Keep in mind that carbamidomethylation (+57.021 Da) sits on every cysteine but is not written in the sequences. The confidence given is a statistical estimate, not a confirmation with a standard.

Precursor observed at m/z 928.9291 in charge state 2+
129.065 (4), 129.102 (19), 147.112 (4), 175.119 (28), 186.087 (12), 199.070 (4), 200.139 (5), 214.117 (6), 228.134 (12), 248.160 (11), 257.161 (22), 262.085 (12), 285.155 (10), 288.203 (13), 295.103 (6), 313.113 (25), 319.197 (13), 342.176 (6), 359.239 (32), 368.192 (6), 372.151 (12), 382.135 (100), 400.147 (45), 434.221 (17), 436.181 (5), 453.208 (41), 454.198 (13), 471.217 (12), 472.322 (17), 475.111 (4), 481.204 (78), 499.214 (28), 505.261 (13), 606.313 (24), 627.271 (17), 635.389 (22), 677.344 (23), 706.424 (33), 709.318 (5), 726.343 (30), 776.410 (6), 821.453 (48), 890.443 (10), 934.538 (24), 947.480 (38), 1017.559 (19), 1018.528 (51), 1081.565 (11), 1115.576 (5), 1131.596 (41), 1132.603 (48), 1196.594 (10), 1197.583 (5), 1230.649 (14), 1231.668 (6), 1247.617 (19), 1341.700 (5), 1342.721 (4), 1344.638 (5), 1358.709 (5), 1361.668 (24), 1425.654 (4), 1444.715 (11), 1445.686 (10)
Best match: AGGVM(+15.99)NDDM(+15.99)IDAYIALR - 99%
PTMs: oxidation on M5 and oxidation on M9
Precursor error: -0.4 ppm
Bond coverage: 14 of 16
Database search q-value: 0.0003
Precursor neutral mass: 1855.844 Da
Residues whose order the peaks leave open: A1-G2, N6-D7
Identified fragments: 175.12 y1, 288.20 y2, 359.24 y3, 472.32 y4, 635.39 y5, 706.42 y6, 821.45 y7, 934.54 y8, 1081.57 y9, 1196.59 y10, 1425.65 y12, 129.07 b2, 186.09 b3, 285.16 b4, 1132.60 y10-CH4SO, 1247.62 y11-CH4SO, 1361.67 y12-CH4SO, 368.19 b5-CH4SO, 257.16 a4, 214.12 internal GGV

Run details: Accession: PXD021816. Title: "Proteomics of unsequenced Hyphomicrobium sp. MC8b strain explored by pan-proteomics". Organism of origin: Hyphomicrobium sp. MC8b. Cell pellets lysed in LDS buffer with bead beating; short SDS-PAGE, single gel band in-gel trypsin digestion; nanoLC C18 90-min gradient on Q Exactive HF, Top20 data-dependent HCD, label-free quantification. Sample conditions: strain: MC8b; material: cells; medium: mineral minimal medium; time: exponential phase; genome: PRJEB40967. The protease used was trypsin. Instrument: Q Exactive HF.